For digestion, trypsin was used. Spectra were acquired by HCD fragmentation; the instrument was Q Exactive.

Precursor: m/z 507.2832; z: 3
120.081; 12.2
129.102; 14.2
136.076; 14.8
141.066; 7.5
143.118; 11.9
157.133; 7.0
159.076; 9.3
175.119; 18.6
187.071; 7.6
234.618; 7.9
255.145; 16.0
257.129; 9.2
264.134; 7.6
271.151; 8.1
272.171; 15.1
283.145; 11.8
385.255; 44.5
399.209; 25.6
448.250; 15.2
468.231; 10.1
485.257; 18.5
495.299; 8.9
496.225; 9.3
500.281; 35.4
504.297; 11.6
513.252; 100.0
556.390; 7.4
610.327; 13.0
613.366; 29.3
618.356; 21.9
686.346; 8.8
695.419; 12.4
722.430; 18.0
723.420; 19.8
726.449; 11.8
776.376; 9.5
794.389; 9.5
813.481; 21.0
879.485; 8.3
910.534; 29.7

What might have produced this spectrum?
  RNQNPPSLLDLPR 0.99

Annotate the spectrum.
513.252 is b4, 385.255 is y3, 500.281 is y4, 910.534 is y8, 613.366 is y5, 399.209 is b3, 813.481 is y7, 175.119 is y1, 485.257 is a4, 255.145 is y2-NH3, 272.171 is y2, 726.449 is y6, 504.297 is y9(2+), 794.389 is b7, 776.376 is b7-H2O, 496.225 is b4-NH3, 257.129 is b4(2+), 271.151 is b2